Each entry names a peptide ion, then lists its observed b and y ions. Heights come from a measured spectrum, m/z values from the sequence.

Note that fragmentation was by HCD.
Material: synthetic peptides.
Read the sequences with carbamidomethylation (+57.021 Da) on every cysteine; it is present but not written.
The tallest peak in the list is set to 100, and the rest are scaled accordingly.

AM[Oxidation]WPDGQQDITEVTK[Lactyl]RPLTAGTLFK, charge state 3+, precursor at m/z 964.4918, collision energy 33
219.080[100] (b2)
1244.158[93] (y22^2+)
1138.118[36] (y20^2+)
294.181[24] (y2)
405.159[21] (b3)
981.549[20] (y17^2+)
867.493[18] (y15^2+)
1195.632[17] (y21^2+)
1404.821[17] (y12)
1045.578[15] (y18^2+)
1337.198[14] (y23^2+)
924.035[14] (y16^2+)
147.113[13] (y1)
947.556[11] (y9)
1733.980[10] (y15)
1503.889[9] (y13)
565.334[8] (y5)
407.265[8] (y3)
752.448[8] (y13^2+)
1103.657[7] (y10)
702.914[7] (y12^2+)
1109.608[7] (y19^2+)
636.372[7] (y6)
1847.064[6] (y16)
737.419[5] (y7)
816.970[4] (y14^2+)
1632.932[4] (y14)
1303.773[3] (y11)
1962.091[3] (y17)
552.332[2] (y10^2+)
508.313[2] (y4)

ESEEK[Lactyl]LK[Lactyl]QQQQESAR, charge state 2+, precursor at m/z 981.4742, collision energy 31
1174.581[100] (y9)
974.465[62] (y8)
1287.665[49] (y10)
846.406[43] (y7)
175.119[37] (y1)
718.348[32] (y6)
333.188[30] (y3)
462.231[26] (y4)
246.156[25] (y2)
590.289[21] (y5)
744.394[12] (y11^2+)
475.167[9] (b4)
217.082[7] (b2)
346.124[7] (b3)
675.283[7] (b5)
808.916[7] (y12^2+)
1487.781[5] (y11)
587.794[4] (y9^2+)
644.336[4] (y10^2+)
788.367[3] (b6)
988.483[2] (b7)

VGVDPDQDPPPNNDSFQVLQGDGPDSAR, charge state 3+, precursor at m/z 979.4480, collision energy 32
602.289[100] (y6)
826.358[97] (b8)
774.338[76] (y8)
1015.480[76] (y10)
902.396[68] (y9)
333.188[33] (y3)
1055.993[30] (y20^2+)
175.119[28] (y1)
717.316[23] (y7)
1114.549[22] (y11)
545.268[19] (y5)
1020.463[16] (b10)
711.331[15] (b7)
371.193[15] (b4)
1242.607[11] (y12)
246.156[11] (y2)
923.411[10] (b9)
157.097[8] (b2)
1007.467[7] (y19^2+)
448.215[6] (y4)
273.138[6] (y5^2+)
468.245[6] (b5)
256.166[5] (b3)
910.414[4] (y17^2+)
1819.821[4] (y17)
1389.676[3] (y13)
301.648[2] (y6^2+)
1460.629[2] (b14)
1694.729[2] (b16)
1117.516[2] (b11)
451.702[2] (y9^2+)
853.392[2] (y16^2+)
1231.559[1] (b12)
796.371[1] (y15^2+)
1177.536[1] (y22^2+)
583.272[1] (b6)
1476.708[1] (y14)

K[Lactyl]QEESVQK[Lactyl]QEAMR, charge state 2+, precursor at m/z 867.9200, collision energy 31
329.182[100] (b2)
458.225[60] (b3)
1406.658[53] (y11)
1148.573[42] (y9)
587.267[40] (b4)
175.119[39] (y1)
634.298[36] (y5)
962.472[28] (y7)
834.414[22] (y6)
506.239[22] (y4)
377.197[19] (y3)
306.159[15] (y2)
773.368[14] (b6)
674.299[11] (b5)
1429.681[8] (b11)
639.311[8] (y10^2+)
551.275[8] (b8^2+)
1061.541[6] (y8)
1277.615[6] (y10)
1229.601[5] (b9)

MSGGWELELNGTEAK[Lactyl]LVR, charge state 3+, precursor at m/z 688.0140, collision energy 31
658.425[100] (y5)
787.467[92] (y6)
945.536[73] (y8)
175.119[71] (y1)
274.187[66] (y2)
387.271[49] (y3)
587.388[49] (y4)
1059.579[47] (y9)
888.515[32] (y7)
890.371[30] (b8)
648.245[30] (b6)
761.329[22] (b7)
219.080[21] (b2)
519.202[15] (b5)
1172.663[15] (y10)
329.716[9] (y5^2+)
333.123[8] (b4)
444.761[8] (y7^2+)
1003.455[7] (b9)
1301.706[6] (y11)
294.197[4] (y4^2+)
1174.520[4] (b11)
394.237[3] (y6^2+)
586.835[3] (y10^2+)
651.357[3] (y11^2+)
530.293[2] (y9^2+)
276.101[2] (b3)
1475.647[2] (b14)
1117.498[1] (b10)
1275.567[1] (b12)
1414.790[1] (y12)

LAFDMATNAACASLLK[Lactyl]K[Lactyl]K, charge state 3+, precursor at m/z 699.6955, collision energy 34
547.345[100] (y3)
347.229[86] (y2)
860.545[85] (y6)
147.113[74] (y1)
660.429[73] (y4)
931.582[64] (y7)
185.128[45] (b2)
773.513[35] (y5)
935.429[21] (b9)
649.301[19] (b6)
864.392[18] (b8)
1006.466[13] (b10)
447.224[10] (b4)

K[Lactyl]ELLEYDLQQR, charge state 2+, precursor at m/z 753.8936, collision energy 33
951.453[100] (y7)
1177.621[99] (y9)
1064.537[90] (y8)
330.166[85] (b2)
443.250[76] (b3)
822.410[67] (y6)
544.320[47] (y4)
1306.664[29] (y10)
659.347[25] (y5)
175.119[17] (y1)
303.178[12] (y2)
431.236[9] (y3)
556.334[6] (b4)
685.377[3] (b5)
963.467[1] (b7)
848.440[1] (b6)

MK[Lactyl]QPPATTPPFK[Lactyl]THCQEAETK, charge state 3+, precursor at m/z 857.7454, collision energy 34
332.164[100] (b2)
460.222[57] (b3)
248.160[26] (y2)
705.341[21] (y6)
448.240[15] (y4)
147.113[11] (y1)